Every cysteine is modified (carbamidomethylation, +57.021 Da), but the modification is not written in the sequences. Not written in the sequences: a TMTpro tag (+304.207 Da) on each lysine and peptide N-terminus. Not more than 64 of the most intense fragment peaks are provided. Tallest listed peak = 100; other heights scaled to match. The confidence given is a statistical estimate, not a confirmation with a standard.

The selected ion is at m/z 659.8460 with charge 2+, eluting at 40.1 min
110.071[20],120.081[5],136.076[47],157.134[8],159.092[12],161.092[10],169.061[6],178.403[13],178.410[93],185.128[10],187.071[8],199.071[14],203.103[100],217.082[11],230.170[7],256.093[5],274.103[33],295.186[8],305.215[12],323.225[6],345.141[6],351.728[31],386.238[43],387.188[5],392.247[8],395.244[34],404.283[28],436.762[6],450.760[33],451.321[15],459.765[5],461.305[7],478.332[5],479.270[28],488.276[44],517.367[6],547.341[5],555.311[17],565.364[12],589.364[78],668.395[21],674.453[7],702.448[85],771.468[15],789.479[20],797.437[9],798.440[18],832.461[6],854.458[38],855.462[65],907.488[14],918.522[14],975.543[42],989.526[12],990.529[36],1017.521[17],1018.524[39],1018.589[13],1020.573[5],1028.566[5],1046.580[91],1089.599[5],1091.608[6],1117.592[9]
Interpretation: SYIEGYVPS (0.99)
Modifications: only the fixed ones | Theoretical neutral mass: 1317.6777 Da | Precursor error: -0.2 ppm | Explained intensity: 20% | Bond coverage: 7 of 8 | Source protein: Elongation factor 1-beta (EEF1B2, P24534) | Location: 23-31 | Species: Homo sapiens | Precursor neutral mass: 1317.677 Da | Order not shown by the fragments: P8-S9
Peak identities:
  136.076 immonium Y
  203.103 y2
  305.215 intact tag
  392.247 b1
  555.311 b2
  668.395 b3
  797.437 b4
  854.458 b5
  989.526 a6
  1017.521 b6

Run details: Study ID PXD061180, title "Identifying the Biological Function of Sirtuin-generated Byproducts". This one is from Homo sapiens. The sample: strain: HCT116; material: cell lysate; extract: soluble fraction after 48-58 °C heat gradient; multiplexed treatments: water control, O-acetyl-ADP-ribose, ADP-ribose, nicotinamide, NAD, AMP (1 mM each). Protease used: trypsin. The fragmentation method was HCD, and the measurements were made on Orbitrap Fusion Lumos.